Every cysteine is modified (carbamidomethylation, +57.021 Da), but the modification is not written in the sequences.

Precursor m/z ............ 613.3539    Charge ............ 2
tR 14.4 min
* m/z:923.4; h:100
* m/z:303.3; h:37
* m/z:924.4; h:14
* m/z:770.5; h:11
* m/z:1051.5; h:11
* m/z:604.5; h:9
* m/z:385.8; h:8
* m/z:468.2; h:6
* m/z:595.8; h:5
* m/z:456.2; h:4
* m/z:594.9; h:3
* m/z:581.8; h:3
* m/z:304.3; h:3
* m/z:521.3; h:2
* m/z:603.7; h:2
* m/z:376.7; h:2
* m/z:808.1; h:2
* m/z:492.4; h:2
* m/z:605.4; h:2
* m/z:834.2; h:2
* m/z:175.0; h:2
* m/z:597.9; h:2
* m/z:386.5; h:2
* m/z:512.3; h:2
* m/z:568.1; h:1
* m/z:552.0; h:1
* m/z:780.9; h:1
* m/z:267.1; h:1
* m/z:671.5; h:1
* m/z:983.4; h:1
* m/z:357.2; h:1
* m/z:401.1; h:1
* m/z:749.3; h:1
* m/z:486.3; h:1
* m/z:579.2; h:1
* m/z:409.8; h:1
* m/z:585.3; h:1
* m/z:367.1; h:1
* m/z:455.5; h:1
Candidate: IAGVDVPRDKR, 0.99
Elemental formula: C52H92N18O16
Error: -0.5 ppm
Cleavages seen: 4 of 10
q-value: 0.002
Neutral mass: 1224.693 Da
Annotation:
303.3: y2
770.5: y6
385.8: y6++
521.3: y9++
456.2: b5
923.4: b9
1051.5: b10
604.5: precursor-H2O++
924.4: b9 isotope

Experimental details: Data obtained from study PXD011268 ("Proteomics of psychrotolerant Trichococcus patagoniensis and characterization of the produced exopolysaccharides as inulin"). The material is from Trichococcus patagoniensis. Enzyme used for proteolysis: trypsin. The peptide ions were fragmented by CID; the mass spectrometer was LTQ Orbitrap. Fragment masses are of low resolution, good to about 0.5 m/z.